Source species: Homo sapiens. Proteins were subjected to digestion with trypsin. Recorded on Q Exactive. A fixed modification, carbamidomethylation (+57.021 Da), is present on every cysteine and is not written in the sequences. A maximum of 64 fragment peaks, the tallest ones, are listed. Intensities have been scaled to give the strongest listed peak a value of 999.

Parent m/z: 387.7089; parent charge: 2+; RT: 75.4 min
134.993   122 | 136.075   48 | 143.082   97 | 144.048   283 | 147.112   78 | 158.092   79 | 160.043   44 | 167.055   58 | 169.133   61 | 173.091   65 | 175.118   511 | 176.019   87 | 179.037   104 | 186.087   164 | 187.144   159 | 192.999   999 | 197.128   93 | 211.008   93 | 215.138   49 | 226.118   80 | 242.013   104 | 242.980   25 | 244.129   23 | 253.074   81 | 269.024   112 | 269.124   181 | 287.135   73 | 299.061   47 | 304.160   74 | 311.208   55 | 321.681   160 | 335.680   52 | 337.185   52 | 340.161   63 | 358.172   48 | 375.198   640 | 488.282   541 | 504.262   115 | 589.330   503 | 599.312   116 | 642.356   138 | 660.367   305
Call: QGTLAER, probability 98%
PTMs: none | Elemental formula: C31H55N11O12 | Theoretical neutral mass: 773.4032 Da | Share of listed intensity explained: 46% | Measured neutral mass: 773.403 Da | Specificity: one end was not made by the enzyme
Interpreted peaks: 175.12 (y1 +R), 304.16 (y2 +E), 375.20 (y3 +A), 488.28 (y4 +L), 589.33 (y5 +T), 186.09 (b2 +QG), 287.14 (b3 +T), 358.17 (y3-NH3), 269.12 (b3-H2O), 158.09 (a2), 187.14 (internal TL-CO), 197.13 (internal TL-H2O), 215.14 (internal TL)